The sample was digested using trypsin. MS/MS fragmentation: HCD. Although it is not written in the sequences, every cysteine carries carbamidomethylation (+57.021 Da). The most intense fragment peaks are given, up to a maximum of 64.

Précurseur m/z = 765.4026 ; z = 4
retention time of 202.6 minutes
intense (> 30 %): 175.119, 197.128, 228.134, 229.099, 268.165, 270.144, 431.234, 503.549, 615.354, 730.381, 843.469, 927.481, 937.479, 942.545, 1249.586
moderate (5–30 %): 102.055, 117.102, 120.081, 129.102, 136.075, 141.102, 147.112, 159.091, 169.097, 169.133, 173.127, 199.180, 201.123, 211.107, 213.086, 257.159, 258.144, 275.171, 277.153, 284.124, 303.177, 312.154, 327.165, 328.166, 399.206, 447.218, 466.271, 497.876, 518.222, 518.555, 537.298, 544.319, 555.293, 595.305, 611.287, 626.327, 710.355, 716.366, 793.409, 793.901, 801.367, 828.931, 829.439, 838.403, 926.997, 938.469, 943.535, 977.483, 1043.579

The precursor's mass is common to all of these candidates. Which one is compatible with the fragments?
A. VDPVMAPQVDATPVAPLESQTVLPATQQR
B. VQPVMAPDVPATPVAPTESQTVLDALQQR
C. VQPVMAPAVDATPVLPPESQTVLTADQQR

Final answer: B, VQPVMAPDVPATPVAPTESQTVLDALQQR. b and y ions that find a matching peak: 7 for A, 16 for B and 6 for C.

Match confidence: confident, 99%
Fragment ions:
* 175.119 = y_1
* 303.177 = y_2
* 431.234 = y_3
* 544.319 = y_4
* 615.354 = y_5
* 730.381 = y_6
* 843.469 = y_7
* 1043.579 = y_9
* 793.409 = y_14++
* 828.931 = y_15++
* 926.997 = y_17++
* 228.134 = b_2
* 555.293 = b_5
* 626.327 = b_6
* 838.403 = b_8
* 937.479 = b_9
* 211.107 = b_2-NH3
* 268.165 = int. VPA
* 270.144 = int. PAT
* 284.124 = int. APD
* 312.154 = int. PDV
* 328.166 = int. PVM
* 399.206 = int. PVMA
* 537.298 = int. PATPVA
* 595.305 = int. PVAPTE
* 611.287 = int. PVMAPD
* 102.055 = immonium E